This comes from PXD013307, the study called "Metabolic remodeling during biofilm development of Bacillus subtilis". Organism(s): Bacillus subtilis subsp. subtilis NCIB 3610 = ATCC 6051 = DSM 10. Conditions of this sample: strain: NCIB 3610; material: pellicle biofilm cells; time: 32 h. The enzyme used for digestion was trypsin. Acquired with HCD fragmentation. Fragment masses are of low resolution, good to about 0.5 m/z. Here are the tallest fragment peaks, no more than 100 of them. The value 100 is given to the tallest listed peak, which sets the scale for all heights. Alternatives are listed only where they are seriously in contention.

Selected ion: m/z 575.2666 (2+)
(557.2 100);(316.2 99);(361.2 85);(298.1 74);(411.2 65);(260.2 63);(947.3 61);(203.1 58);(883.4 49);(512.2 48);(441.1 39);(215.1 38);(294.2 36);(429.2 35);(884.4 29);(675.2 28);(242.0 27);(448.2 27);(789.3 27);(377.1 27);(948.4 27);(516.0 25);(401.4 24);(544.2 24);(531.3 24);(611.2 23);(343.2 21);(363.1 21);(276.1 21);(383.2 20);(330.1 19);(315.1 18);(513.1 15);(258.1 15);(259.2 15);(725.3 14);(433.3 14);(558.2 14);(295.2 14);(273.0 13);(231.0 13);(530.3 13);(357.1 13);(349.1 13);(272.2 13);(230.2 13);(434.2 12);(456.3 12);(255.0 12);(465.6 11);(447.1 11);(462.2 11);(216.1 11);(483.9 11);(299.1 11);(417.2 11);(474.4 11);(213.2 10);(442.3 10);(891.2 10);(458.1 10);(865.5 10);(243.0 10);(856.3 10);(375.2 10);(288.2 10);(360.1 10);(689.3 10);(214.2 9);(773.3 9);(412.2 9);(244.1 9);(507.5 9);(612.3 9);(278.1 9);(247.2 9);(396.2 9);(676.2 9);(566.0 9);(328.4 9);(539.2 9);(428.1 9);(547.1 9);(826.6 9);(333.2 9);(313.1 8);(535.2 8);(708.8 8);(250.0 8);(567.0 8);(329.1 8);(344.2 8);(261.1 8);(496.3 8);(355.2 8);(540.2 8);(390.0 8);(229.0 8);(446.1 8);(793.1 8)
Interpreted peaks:
- 294.2: y2
- 441.1: y3
- 512.2: y4
- 675.2: y5
- 789.3: y6
- 446.1: y7++
- 947.3: y8
- 203.1: b2
- 260.2: b3
- 361.2: b4
- 856.3: b8
- 276.1: y2-H2O
- 242.0: b3-H2O
- 333.2: a4
- 442.3: y3 isotope
- 513.1: y4 isotope
- 676.2: y5 isotope
- 948.4: y8 isotope
Ranking:
1) TTGTNYAFM[Oxidation]K (99%)
Formula: C50H76N12O17S | Precursor error: +1.2 ppm | Matched intensity: 29% | Bonds covered: 7 of 9 | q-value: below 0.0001 | Source protein: tRNA nuclease WapA (wapA, Q07833) | Neutral mass: 1148.519 Da | Stretches of unproven order: M9-K10